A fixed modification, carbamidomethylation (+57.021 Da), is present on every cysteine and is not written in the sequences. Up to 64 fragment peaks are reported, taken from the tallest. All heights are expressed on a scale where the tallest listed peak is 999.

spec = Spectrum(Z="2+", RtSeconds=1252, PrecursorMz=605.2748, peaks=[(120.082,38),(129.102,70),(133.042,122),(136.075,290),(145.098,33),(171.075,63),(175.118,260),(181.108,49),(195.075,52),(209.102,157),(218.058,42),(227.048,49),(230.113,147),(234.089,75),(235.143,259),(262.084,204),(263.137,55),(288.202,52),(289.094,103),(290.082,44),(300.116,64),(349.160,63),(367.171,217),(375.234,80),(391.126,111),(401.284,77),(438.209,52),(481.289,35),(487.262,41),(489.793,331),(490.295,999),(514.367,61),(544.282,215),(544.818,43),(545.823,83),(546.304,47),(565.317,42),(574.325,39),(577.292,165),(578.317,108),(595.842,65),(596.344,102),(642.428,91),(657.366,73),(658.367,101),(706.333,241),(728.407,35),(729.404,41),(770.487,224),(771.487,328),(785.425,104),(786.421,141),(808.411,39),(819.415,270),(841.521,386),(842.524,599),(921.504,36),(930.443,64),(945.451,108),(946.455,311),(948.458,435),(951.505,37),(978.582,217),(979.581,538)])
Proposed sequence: TCELESDSIR
ID confidence: very high
PTMs: only the fixed ones
Molecular formula: C47H80N14O21S
Calculated monoisotopic mass: 1208.5343 Da
Error: +0.6 ppm
Matched intensity: 22%
Backbone bonds with an ion: 7 of 9
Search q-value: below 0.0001
Protein: EGF-like domain-containing protein (C09F9.2, O62055)
Observed mass: 1208.535 Da
Peak assignments:
- y8, 948.458
- y7, 819.415
- y1, 175.118
- y6, 706.333
- b2, 262.084
- y5, 577.292
- imm(C(cam)), 133.042
- b3, 391.126
- y3, 375.234
- a2, 234.089
- y8-H2O, 930.443
- y2, 288.202

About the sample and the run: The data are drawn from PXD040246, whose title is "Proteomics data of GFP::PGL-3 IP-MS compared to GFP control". Species: Caenorhabditis elegans. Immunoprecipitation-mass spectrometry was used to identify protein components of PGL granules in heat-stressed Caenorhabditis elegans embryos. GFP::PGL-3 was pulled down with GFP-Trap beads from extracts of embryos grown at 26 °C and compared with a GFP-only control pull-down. The sample: material: embryos; treatment: heat stress (26 °C); extract: GFP-Trap immunoprecipitation. Proteolytic enzyme: trypsin. Instrument used: Orbitrap Exploris 480. Fragmentation used: HCD.